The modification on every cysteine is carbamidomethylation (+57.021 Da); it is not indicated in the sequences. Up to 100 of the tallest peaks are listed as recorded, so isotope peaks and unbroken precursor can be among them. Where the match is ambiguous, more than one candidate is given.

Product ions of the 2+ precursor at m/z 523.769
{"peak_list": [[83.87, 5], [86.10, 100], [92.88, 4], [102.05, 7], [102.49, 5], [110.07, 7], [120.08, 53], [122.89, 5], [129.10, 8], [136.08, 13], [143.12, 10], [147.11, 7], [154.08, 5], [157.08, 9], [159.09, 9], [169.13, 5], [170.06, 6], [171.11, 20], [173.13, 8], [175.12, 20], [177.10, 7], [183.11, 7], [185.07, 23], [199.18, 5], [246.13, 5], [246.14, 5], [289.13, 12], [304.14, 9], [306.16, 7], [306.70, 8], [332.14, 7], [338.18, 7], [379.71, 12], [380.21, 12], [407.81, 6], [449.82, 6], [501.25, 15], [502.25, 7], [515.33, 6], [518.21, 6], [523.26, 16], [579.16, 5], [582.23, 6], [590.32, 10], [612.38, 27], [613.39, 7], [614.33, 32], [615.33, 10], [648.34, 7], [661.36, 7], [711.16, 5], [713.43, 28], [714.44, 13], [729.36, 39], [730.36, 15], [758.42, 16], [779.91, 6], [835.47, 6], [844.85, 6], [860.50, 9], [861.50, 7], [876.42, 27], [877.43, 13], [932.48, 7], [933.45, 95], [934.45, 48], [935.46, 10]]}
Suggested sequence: IGFDLYYR, 0.99
PTMs: none
Calculated mass: 1045.5233 Da
Bond coverage: 7 of 7
Annotated peaks:
- y(1), 175.12
- y(2), 338.18
- y(3), 501.25
- y(4), 614.33
- y(5), 729.36
- y(6), 876.42
- y(7), 933.45
- b(2), 171.11
- a(2), 143.12
- immonium L/I, 86.10
- immonium F, 120.08
- immonium Y, 136.08
- y(3) isotope, 502.25
- y(4) isotope, 615.33
- y(5) isotope, 730.36
- y(6) isotope, 877.43
- y(7) isotope, 934.45
- y(7) 2nd isotope, 935.46

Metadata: The sample comes from Prevotella intermedia ATCC 25611 = DSM 20706. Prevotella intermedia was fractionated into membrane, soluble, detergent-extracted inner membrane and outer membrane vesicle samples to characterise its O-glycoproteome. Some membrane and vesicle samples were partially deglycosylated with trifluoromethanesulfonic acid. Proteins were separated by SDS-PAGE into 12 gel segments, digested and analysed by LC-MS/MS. The digestion used trypsin. For these measurements the instrument was Orbitrap Fusion Lumos.